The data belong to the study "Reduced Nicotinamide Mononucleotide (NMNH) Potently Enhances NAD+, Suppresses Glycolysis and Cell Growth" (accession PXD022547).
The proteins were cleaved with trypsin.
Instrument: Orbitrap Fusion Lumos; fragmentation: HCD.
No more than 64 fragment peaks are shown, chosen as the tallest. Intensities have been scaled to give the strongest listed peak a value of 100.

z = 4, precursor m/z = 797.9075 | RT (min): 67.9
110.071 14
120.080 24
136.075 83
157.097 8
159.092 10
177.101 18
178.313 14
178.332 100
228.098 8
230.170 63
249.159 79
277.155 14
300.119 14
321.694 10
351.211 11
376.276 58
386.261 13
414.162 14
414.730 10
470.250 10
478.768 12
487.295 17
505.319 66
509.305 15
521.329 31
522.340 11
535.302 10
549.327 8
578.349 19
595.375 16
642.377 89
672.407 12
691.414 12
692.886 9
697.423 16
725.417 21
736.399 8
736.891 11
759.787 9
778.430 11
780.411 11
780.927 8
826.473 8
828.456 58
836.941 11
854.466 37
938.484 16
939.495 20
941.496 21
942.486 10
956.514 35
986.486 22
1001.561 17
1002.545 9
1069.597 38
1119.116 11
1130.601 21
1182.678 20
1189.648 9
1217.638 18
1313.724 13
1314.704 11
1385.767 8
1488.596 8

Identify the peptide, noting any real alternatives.
1. YIYK(tmt)GFESPSDNSSAMLLQWHEK(tmt), secure, 99%

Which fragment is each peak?
110.07 → Imm-H
120.08 → Imm-F
136.08 → Imm-Y
159.09 → Imm-W
230.17 → tag ion
249.16 → a2
277.16 → b2
300.12 → int. PSD
321.69 → y3^2+
376.28 → y1
414.16 → int. PSDN
414.73 → y4^2+
470.25 → y5-NH3^2+
478.77 → y5^2+
505.32 → y2
521.33 → int. YK(tmt)
535.30 → y6^2+
578.35 → int. YK(tmt)G
642.38 → y3
692.89 → y9^2+
725.42 → int. YK(tmt)GF
736.40 → y10^2+
828.46 → y4
836.94 → y12^2+
939.50 → y5-NH3
956.51 → y5
986.49 → y15^2+
1001.56 → b6
1069.60 → y6
1130.60 → b7
1182.68 → y7
1189.65 → a8
1217.64 → b8
1313.72 → y8
1314.70 → b9

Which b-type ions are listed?
b2, b6, b7, b8 and b9.

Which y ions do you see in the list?
y1, y2, y3, y4, y5, y6, y7, y8, y9, y10, y12 and y15.

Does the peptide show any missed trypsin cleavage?
Count: 1. Location: after K4.

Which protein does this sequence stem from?
Actin-related protein 2/3 complex subunit 5 (ARPC5, O15511), residues 109 to 131.